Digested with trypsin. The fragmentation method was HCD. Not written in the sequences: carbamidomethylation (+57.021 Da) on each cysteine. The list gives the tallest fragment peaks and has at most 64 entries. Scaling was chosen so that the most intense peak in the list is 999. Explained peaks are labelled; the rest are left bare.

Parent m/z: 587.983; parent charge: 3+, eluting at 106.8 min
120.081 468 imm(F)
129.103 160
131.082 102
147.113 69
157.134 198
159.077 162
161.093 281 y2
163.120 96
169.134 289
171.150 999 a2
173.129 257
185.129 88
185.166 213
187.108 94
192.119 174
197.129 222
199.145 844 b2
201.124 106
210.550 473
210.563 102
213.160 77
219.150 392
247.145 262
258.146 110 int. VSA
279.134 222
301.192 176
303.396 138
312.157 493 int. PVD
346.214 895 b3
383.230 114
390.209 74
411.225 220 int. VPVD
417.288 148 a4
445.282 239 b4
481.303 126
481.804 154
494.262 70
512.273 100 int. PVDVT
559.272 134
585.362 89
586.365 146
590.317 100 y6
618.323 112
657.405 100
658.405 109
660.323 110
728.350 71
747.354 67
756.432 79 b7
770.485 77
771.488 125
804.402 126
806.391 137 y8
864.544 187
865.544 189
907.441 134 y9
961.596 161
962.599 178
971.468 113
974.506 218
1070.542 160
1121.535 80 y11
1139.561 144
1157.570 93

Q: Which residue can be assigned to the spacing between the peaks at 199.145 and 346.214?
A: Observed difference: 147.069. Matching residue: phenylalanine (F). Residue mass: 147.068.

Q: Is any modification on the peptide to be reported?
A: No, none to report.

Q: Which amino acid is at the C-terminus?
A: A, alanine.

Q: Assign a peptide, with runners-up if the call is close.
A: VVFVPVDVTSEKDVSAA (confidence 0.99)

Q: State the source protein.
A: 3-hydroxyacyl-CoA dehydrogenase type-2 (scu, O18404), residues 52 to 68.

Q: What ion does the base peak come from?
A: That's a2 at m/z 171.150, in other words the first 2 residues (VV), charge 1+, minus CO.